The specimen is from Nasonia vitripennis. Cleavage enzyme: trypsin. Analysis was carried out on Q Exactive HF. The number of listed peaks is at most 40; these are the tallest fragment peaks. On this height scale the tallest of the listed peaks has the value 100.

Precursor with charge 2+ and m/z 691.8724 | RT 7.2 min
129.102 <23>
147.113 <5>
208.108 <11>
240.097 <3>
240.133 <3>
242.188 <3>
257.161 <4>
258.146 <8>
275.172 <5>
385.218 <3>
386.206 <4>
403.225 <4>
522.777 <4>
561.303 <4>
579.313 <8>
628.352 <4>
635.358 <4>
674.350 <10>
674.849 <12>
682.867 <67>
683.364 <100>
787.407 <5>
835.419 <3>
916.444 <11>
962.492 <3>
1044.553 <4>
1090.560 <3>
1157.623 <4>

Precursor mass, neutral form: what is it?
A neutral mass of 1381.730 Da follows from (m/z − 1.00728) × 2.

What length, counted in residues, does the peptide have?
11 residues in total.

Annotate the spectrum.
y1+ +K 147.113, y2+ +Q 275.172, y3+ +Q 403.225, y6+ +QQQ 787.407, y7+ +E 916.444, y8+ +K 1044.553, y8++ 522.777, y9+ +L 1157.623, y9++ 579.313, y1-H2O+ 129.102, y2-H2O+ 257.161, y2-NH3+ 258.146, y3-H2O+ 385.218, y3-NH3+ 386.206, b2-H2O+ 208.108, b7-NH3+ 835.419, b8-H2O+ 962.492, b9-H2O+ 1090.560, prec-H2O++ 682.867, prec-NH3++ 683.364, internal-LK 242.188

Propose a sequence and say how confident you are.
QPLKEQQQQQK (near certain)